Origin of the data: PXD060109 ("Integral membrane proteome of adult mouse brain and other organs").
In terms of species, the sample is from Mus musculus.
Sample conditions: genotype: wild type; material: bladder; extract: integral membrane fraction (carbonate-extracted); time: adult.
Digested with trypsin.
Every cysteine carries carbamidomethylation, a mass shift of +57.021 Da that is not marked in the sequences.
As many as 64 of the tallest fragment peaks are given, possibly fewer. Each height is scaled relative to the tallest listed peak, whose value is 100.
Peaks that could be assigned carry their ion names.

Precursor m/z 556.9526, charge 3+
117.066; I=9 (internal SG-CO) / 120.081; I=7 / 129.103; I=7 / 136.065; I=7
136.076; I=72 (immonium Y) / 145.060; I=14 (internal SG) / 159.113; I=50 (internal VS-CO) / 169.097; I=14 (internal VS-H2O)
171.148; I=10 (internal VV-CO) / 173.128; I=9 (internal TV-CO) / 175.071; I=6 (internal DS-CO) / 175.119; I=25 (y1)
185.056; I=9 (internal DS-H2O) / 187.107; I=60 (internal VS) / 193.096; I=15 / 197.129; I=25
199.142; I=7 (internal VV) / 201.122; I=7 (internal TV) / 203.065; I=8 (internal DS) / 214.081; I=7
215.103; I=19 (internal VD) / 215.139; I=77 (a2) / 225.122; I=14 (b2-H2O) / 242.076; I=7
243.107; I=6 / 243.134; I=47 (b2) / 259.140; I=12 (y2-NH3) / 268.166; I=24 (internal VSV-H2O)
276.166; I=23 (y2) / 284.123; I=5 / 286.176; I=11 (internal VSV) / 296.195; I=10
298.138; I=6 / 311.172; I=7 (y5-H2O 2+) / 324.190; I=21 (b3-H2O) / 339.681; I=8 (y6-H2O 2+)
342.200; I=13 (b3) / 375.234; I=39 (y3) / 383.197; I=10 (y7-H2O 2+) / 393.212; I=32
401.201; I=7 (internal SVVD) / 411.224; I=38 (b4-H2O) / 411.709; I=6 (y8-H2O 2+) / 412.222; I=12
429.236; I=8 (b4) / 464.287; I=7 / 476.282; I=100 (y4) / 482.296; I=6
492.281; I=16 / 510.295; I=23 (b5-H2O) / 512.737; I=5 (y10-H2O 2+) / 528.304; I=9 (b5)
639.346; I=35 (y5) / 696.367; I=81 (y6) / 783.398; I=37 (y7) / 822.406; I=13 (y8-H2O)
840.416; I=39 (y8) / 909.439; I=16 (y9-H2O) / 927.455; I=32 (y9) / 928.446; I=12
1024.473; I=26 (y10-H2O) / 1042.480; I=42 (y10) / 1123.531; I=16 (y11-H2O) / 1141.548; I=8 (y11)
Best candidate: ELVSVVDSGSGYTVTR (99%)
Molecular formula: C71H117N19O27; Precursor error: -0.4 ppm; Share of listed intensity explained: 86%; Protein: Uroplakin-2 (Upk2, P38575); Stretches of unproven order: E1-L2